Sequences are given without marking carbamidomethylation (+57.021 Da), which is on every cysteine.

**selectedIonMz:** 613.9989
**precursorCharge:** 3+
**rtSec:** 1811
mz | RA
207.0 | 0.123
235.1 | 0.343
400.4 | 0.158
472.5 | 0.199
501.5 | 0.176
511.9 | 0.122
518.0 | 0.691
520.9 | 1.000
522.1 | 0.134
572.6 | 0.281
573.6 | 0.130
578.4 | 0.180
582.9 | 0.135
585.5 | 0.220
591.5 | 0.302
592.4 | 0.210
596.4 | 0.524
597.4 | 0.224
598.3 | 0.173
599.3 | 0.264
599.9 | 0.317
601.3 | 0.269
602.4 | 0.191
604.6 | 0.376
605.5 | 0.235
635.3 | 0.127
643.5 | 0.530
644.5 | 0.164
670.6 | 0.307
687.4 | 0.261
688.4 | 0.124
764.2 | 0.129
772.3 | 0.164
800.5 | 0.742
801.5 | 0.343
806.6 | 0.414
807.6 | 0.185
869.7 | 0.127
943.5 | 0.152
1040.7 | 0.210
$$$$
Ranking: {"RDSSGALLPHYAAVLNR": "90%"}
Error: -0.1 ppm; Explained intensity: 57%; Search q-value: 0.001; Source protein: RNA-editing substrate-binding complex 6 protein domain-containing protein (Tb11.02.5390, Q384R6); Residues: 413-429; Observed mass: 1838.975 Da; Stretches of unproven order: R1-L7, V14-R17
Peak identities:
- 472.5: y8++
- 501.5: y4
- 518.0: b10++
- 520.9: y9++
- 572.6: y5
- 573.6: y5 isotope
- 599.3: b11++
- 635.3: b12++
- 643.5: y6
- 644.5: y6 isotope
- 670.6: b13++
- 687.4: b7
- 688.4: b7 isotope
- 800.5: b8
- 801.5: b8 isotope
- 806.6: y7
- 807.6: y7 isotope
- 943.5: y8
- 1040.7: y9

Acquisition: Biological source: Trypanosoma brucei brucei TREU927. Experimental condition: strain: TREU927; material: affinity-purified mitoribosomal small subunit assembly intermediate. The protease here was trypsin. Acquisition was done on LTQ Orbitrap Elite. Fragment m/z values are accurate only to about 0.5.